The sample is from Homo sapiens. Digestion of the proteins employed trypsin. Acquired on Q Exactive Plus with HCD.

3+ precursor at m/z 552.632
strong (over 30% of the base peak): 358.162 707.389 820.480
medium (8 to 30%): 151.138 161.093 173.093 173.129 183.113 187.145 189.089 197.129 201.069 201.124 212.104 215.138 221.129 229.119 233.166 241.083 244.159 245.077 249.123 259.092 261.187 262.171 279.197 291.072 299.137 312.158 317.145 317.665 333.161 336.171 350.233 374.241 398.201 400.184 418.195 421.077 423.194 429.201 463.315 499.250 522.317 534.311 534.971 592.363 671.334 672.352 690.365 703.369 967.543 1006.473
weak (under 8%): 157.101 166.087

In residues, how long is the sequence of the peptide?
The peptide has 15 residues.

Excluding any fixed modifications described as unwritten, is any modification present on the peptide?
Yes. Present: a SILAC label on K15.

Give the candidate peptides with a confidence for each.
TSQTVATFLDELAQK[Label:2H(4)] - 99%

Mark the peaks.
{"707.389": "y6", "820.480": "y7", "358.162": "LDE internal", "173.129": "TV-CO internal", "245.077": "DE internal", "279.197": "y2", "183.113": "TV-H2O internal", "350.233": "y3", "671.334": "b7-H2O", "229.119": "LD internal", "592.363": "y5", "262.171": "y2-NH3", "201.124": "TV internal", "429.201": "DELA internal", "499.250": "b5-H2O", "161.093": "a2", "221.129": "TF-CO internal", "261.187": "y2-H2O", "400.184": "b4-H2O", "418.195": "b4", "463.315": "y4", "173.093": "AT internal", "151.138": "y1", "317.145": "b3", "299.137": "b3-H2O", "967.543": "y8", "690.365": "y6-NH3", "189.089": "b2", "249.123": "TF internal"}

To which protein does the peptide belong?
Thimet oligopeptidase (THOP1, P52888), residues 287 to 301.

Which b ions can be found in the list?
b2, b3 and b4.

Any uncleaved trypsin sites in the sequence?
Missed cleavages: none.

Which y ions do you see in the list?
y1, y2, y3, y4, y5, y6, y7 and y8.